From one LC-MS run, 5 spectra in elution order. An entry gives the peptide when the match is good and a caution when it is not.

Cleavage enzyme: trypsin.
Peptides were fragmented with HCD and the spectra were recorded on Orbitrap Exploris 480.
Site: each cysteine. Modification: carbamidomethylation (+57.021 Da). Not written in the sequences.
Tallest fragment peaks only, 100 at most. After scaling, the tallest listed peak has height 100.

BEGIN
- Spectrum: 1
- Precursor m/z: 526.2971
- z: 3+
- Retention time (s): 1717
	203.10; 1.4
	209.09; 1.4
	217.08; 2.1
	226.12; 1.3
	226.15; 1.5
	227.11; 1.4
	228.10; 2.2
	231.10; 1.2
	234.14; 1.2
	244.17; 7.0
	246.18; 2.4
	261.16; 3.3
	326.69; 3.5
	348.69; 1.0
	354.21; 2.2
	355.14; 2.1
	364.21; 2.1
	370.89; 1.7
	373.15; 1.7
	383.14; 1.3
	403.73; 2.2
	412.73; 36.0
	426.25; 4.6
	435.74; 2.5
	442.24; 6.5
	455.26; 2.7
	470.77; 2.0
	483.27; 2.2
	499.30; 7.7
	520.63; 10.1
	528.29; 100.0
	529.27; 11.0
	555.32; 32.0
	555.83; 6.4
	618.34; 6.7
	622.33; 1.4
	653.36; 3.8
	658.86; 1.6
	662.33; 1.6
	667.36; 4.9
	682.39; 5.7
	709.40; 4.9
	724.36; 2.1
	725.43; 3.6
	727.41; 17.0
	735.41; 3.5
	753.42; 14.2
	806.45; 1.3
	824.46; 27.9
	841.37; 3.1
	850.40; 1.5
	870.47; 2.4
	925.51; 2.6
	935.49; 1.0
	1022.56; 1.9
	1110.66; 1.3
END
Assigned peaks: no ion series assigned
First choice: unassigned

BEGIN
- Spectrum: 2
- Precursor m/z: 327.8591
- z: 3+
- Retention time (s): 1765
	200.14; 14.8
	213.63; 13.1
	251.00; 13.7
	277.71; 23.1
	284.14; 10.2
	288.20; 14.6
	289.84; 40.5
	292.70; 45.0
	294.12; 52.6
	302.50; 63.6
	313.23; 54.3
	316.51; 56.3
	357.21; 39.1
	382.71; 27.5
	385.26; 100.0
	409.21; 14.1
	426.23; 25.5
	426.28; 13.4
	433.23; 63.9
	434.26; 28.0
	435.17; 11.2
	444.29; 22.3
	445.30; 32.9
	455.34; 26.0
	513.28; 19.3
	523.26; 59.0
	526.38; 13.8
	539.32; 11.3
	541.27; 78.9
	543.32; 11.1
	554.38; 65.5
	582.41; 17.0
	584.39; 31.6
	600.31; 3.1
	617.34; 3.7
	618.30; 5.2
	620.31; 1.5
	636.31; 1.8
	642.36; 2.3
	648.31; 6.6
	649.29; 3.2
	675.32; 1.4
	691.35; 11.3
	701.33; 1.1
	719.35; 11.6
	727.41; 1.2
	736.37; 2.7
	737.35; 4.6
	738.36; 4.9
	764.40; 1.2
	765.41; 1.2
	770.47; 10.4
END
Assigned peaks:
| m/z | ion |
|---|---|
| 288.20 | y2 |
| 385.26 | y3 |
| 584.39 | y5 |
| 292.70 | y5++ |
| 770.47 | y6 |
| 434.26 | y7++ |
| 289.84 | y7+++ |
First choice: NPWAKPLR [98%]
Elemental formula: C46H72N14O10; Order not shown by the fragments: A4-K5, L7-R8

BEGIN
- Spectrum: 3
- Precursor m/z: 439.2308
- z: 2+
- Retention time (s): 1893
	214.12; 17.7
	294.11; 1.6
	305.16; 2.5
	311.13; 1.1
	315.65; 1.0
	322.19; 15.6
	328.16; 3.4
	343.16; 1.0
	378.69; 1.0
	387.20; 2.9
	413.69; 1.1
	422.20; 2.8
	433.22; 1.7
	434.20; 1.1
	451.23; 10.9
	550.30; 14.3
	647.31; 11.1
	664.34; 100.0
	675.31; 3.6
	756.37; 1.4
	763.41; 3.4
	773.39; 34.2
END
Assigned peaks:
| m/z | ion |
|---|---|
| 322.19 | y2 |
| 451.23 | y3 |
| 550.30 | y4 |
| 664.34 | y5 |
| 763.41 | y6 |
| 214.12 | b2 |
| 328.16 | b3 |
| 305.16 | y2-NH3 |
| 433.22 | y3-H2O |
| 434.20 | y3-NH3 |
| 647.31 | y5-NH3 |
| 311.13 | b3-NH3 |
| 343.16 | internal NVE |
First choice: NVNVEFR [99%]
Elemental formula: C38H60N12O12; Order not shown by the fragments: F6-R7

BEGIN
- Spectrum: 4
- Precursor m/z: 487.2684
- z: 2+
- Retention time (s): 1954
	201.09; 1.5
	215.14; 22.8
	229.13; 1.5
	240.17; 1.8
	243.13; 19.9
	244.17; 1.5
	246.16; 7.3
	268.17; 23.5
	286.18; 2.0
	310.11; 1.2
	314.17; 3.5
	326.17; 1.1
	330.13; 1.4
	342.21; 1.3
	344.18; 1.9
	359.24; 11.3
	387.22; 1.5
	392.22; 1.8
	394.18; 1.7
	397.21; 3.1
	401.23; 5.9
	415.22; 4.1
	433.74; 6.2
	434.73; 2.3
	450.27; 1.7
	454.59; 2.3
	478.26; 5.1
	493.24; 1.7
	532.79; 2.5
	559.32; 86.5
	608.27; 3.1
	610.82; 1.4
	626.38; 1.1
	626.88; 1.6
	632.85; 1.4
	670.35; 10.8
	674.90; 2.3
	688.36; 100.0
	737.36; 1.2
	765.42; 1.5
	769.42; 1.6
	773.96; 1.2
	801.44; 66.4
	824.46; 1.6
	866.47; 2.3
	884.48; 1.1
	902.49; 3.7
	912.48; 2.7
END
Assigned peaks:
| m/z | ion |
|---|---|
| 246.16 | y2 |
| 359.24 | y3 |
| 559.32 | y5 |
| 688.36 | y6 |
| 801.44 | y7 |
| 401.23 | y7++ |
| 902.49 | y8 |
| 286.18 | b3 |
| 415.22 | b4 |
| 229.13 | y2-NH3 |
| 342.21 | y3-NH3 |
| 670.35 | y6-H2O |
| 392.22 | y7-H2O++ |
| 884.48 | y8-H2O |
| 268.17 | b3-H2O |
| 397.21 | b4-H2O |
| 387.22 | a4 |
| 478.26 | precursor-H2O++ |
| 201.09 | internal EA |
| 215.14 | internal TL |
| 243.13 | internal LE |
| 314.17 | internal LEA |
| 326.17 | internal TLE-H2O |
| 330.13 | internal EAE |
| 344.18 | internal TLE |
First choice: ATLEAEIAR [99%]
Elemental formula: C41H72N12O15; Order not shown by the fragments: A5-E6, A8-R9

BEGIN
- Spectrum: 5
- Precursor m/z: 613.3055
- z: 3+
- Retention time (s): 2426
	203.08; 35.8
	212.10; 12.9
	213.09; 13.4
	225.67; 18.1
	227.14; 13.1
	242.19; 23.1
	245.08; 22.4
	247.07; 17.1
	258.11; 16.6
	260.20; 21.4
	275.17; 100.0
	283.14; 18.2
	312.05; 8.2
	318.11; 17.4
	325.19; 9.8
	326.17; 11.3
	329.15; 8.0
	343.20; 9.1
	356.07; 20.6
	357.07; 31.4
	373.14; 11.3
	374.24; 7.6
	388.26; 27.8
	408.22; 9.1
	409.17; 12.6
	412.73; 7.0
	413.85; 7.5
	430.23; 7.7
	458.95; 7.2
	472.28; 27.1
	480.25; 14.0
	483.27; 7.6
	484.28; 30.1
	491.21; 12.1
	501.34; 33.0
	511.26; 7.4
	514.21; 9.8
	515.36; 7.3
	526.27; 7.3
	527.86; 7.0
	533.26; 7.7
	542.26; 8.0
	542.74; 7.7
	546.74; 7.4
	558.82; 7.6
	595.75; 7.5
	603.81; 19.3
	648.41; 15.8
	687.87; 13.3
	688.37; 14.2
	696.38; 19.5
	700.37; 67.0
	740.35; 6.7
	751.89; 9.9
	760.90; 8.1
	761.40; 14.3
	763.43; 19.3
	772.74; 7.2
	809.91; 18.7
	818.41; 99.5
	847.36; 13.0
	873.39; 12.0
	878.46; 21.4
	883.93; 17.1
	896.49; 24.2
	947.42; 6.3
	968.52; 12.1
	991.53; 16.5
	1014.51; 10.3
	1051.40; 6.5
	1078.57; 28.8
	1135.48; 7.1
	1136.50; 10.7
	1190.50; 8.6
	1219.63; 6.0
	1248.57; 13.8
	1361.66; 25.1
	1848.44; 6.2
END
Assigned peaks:
| m/z | ion |
|---|---|
| 275.17 | y2 |
| 388.26 | y3 |
| 501.34 | y4 |
| 648.41 | y5 |
| 763.43 | y6 |
| 878.46 | y7 |
| 1078.57 | y9 |
| 696.38 | y12++ |
| 760.90 | y13++ |
| 818.41 | y14++ |
| 883.93 | y15++ |
| 203.08 | b2 |
| 318.11 | b3 |
| 847.36 | b8 |
| 1190.50 | b11 |
| 595.75 | b11++ |
| 687.87 | y12-NH3++ |
| 751.89 | y13-H2O++ |
| 809.91 | y14-NH3++ |
| 242.19 | internal IK |
| 245.08 | internal DE |
| 247.07 | internal MD |
| 258.11 | internal EQ |
| 373.14 | internal DEQ |
| 374.24 | internal FLI |
| 491.21 | internal LDDF |
| 688.37 | y12-NH3++ isotope |
| 761.40 | y13++ isotope |
First choice: AMDEQGKSLDDFLIKQ [99%]
Elemental formula: C79H128N20O28S; Order not shown by the fragments: Q5-K7, K15-Q16